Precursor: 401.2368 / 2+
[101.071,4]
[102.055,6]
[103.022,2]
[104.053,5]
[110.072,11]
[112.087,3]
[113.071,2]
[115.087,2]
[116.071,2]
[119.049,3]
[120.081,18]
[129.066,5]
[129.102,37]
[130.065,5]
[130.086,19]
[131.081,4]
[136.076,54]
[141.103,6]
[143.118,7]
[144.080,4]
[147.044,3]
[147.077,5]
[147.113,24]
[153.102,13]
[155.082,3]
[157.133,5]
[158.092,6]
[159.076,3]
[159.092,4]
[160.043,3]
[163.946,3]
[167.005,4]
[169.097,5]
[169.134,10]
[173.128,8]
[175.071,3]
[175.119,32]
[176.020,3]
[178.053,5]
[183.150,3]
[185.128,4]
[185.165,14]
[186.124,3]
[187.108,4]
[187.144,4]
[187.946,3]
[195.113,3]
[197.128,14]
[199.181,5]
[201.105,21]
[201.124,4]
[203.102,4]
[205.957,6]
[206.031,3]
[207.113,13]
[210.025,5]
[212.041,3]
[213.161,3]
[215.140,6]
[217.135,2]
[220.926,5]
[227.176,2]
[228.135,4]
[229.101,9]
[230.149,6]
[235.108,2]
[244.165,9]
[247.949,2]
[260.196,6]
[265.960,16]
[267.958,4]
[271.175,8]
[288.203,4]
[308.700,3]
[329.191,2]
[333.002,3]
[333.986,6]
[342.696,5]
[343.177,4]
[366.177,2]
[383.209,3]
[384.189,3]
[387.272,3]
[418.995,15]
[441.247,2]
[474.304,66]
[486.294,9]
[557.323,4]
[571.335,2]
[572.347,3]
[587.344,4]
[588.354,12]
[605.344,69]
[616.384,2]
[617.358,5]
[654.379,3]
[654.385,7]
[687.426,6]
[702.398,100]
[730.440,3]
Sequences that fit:
* VPMSVIR | 0.99
PTMs: none
Calculated monoisotopic mass: 800.4578 Da
Precursor error: +1.5 ppm
Share of listed intensity explained: 37%
Cleavages seen: 6 of 6
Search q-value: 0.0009
Observed mass: 800.459 Da
Residues whose order the peaks leave open: none
Ions assigned: imm(M) = 104.053; imm(R-NH3) = 112.087; y1-NH3 = 158.092; a2 = 169.134; y1 = 175.119; b2 = 197.128; y2-NH3 = 271.175; y2 = 288.203; y6-H2O(2+) = 342.696; y3 = 387.272; y4 = 474.304; y5 = 605.344; y6 = 702.398

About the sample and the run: The protease used was trypsin. Fragment peaks have been charge-reduced to 1+ wherever their charge could be determined.